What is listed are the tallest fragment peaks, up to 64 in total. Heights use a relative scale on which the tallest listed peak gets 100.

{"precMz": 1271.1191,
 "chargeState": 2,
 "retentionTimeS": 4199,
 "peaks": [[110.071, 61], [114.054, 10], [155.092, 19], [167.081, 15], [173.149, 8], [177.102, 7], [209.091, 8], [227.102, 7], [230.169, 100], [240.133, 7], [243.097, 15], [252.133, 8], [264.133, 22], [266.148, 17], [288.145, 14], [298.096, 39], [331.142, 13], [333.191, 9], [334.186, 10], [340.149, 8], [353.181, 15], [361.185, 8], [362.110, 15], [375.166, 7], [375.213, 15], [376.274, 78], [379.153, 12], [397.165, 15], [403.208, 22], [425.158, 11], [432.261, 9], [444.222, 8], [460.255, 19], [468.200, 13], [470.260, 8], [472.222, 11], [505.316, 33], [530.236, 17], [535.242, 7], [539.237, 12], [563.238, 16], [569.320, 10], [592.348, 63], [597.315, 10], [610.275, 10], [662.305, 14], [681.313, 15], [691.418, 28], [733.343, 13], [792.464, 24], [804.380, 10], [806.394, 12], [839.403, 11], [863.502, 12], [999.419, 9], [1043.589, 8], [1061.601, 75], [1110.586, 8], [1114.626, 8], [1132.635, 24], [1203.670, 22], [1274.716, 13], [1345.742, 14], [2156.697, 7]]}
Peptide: (+42.01)-AEPPS(+79.97)PVHC(+57.02)VAAAAPTATVSEK(+229.16) (firm)
Modifications: acetylation on the N-terminus, phosphorylation on S5, carbamidomethylation on C9 and a TMT 6/10/11-plex tag on K22 | Molecular formula: C104[13C]4H175N27[15N]O38PS | Calculated mass: 2540.2185 Da | Error: +2.0 ppm | Share of listed intensity explained: 64% | Bonds covered: 14 of 21 | From protein: Lysine-specific demethylase RSBN1L (RSBN1L, Q6PCB5) | Residues: 2-23 | Protein's organism: Homo sapiens | Measured neutral mass: 2540.224 Da
Annotation:
230.169,tag ion
376.274,y1
1061.601,y8
592.348,y3
110.071,H immonium
298.096,internal HC(+57.02)
505.316,y2
691.418,y4
792.464,y5
1132.635,y9
1203.670,y10
362.110,internal PPS(+79.97)
397.165,internal VHC(+57.02)
243.097,b2
1345.742,y12
1274.716,y11
468.200,internal HC(+57.02)VA
331.142,internal C(+57.02)VA
863.502,y6
839.403,b8-H3PO4
114.054,b1
334.186,internal PVH
209.091,internal EP-H2O
470.260,internal PTATV
1043.589,y8-H2O
340.149,b3
1114.626,y9-H2O
240.133,internal AAP
227.102,internal EP

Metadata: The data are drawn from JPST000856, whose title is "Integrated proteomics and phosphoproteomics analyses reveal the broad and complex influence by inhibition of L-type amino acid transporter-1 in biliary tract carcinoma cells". The specimen is from Homo sapiens. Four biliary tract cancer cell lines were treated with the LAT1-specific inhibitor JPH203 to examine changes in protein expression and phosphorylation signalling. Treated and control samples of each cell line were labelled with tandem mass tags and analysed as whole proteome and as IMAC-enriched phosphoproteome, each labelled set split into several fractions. Recorded for this sample: strain: HuCCT1; material: biliary tract cancer cells; extract: IMAC phosphopeptide enrichment. Protease for the digest: trypsin. Source instrument: Q Exactive.